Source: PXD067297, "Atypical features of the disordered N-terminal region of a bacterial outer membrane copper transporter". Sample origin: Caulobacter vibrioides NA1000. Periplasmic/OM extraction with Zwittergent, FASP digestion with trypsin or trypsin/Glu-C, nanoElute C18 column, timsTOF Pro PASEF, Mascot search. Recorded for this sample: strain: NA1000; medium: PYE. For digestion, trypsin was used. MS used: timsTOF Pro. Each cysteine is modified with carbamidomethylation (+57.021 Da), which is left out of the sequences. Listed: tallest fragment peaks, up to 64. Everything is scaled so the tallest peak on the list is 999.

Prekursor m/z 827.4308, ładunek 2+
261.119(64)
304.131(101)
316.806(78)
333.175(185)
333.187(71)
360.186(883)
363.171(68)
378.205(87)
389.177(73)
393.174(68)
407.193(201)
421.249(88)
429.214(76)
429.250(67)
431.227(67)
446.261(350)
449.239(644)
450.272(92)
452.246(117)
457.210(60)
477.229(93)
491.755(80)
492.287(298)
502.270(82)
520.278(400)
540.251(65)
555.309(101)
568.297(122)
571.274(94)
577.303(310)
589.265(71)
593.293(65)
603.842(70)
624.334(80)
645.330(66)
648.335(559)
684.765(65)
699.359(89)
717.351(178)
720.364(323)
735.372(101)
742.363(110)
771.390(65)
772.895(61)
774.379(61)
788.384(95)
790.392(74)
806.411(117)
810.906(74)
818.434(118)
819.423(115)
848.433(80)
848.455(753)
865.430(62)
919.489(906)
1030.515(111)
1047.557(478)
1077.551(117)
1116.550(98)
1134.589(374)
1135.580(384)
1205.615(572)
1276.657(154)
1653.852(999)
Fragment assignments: 1653.852 [precursor]; 919.489 [y9]; 360.186 [b3-H2O]; 848.455 [y8]; 449.239 [b4]; 1205.615 [y12]; 648.335 [y6]; 1047.557 [y10]; 520.278 [b5]; 1134.589 [y11]; 446.261 [y4]; 720.364 [y14(2+)]; 577.303 [y5]; 407.193 [int. TYAA]; 333.175 [y3]; 717.351 [b7-H2O]; 1276.657 [y13]; 818.434 [precursor-H2O(2+)]; 806.411 [b8]; 1077.551 [b11]; 1030.515 [y10-NH3]; 735.372 [b7]; 1116.550 [y11-H2O]; 788.384 [b8-H2O]; 378.205 [b3]; 502.270 [b5-H2O]; 393.174 [int. YAAS]; 429.250 [int. LAML]; 431.227 [b4-H2O]
Peptide call: LTYAASQASLAMLEGK (confidence 99%)
Modifications: none
Molecular formula: C72H120N18O24S
Calculated monoisotopic mass: 1652.8444 Da
Error: +1.6 ppm
Share of listed intensity explained: 74%
Protein's organism: Caulobacter vibrioides
Observed mass: 1652.847 Da